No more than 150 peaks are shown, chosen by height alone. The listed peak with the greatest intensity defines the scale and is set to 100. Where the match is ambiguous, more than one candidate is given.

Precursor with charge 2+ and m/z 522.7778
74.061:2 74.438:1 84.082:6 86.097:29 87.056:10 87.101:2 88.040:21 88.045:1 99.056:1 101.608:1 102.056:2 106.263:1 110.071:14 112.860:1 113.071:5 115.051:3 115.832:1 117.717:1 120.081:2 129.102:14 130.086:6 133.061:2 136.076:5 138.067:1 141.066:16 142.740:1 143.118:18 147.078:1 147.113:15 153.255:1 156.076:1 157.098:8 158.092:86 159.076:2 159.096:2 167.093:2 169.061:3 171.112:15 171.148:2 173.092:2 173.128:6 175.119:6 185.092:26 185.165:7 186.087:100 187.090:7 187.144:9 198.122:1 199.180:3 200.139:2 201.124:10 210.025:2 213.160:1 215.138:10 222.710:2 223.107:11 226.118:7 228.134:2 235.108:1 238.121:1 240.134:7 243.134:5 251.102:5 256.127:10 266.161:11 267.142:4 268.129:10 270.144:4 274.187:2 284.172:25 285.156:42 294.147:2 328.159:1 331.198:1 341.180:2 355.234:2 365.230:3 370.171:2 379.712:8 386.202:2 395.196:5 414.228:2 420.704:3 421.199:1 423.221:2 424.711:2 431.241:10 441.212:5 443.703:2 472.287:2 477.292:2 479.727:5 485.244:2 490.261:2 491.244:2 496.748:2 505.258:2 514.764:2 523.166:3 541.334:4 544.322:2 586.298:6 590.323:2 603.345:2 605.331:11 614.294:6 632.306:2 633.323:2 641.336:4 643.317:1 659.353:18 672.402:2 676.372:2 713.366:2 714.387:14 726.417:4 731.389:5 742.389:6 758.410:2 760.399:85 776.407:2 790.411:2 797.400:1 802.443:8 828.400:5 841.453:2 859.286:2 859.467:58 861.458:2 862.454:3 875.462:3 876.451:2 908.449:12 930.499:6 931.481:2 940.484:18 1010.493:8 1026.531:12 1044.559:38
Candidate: NAVTS(+27.99)IFHK
Confidence: strong
Other contenders: n/a
Mods: formylation on S5
Precursor mass error: +1.0 ppm
Backbone bonds with an ion: 8 of 8
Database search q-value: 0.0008
Measured neutral mass: 1043.541 Da
Order not shown by the fragments: none
Fragment assignments: 74.061 [T immonium]; 84.082 [K-NH3 immonium]; 86.097 [L/I immonium]; 87.056 [a1]; 87.101 [L/I immonium M+1]; 110.071 [H immonium]; 120.081 [F immonium]; 129.102 [y1-H2O]; 130.086 [y1-NH3]; 143.118 [internal AV-CO]; 147.113 [y1]; 158.092 [a2]; 159.096 [a2 M+1]; 169.061 [b2-NH3]; 171.112 [internal AV]; 173.128 [internal VT-CO]; 186.087 [b2]; 187.090 [b2 M+1]; 201.124 [internal VT]; 266.161 [y2-H2O]; 267.142 [b3-H2O]; 268.129 [b3-NH3]; 284.172 [y2]; 285.156 [b3]; 386.202 [b4]; 431.241 [y3]; 441.212 [b8-NH3²⁺]; 544.322 [y4]; 641.336 [y5-H2O]; 659.353 [y5]; 742.389 [y6-H2O]; 760.399 [y6]; 841.453 [y7-H2O]; 859.467 [y7]; 930.499 [y8]

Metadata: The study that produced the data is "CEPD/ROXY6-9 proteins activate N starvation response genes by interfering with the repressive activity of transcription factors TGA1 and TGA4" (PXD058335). Sample from Arabidopsis thaliana. Cleavage enzyme: trypsin. Instrument for these spectra: Q Exactive HF. Note that fragments of known charge are reported as if singly charged.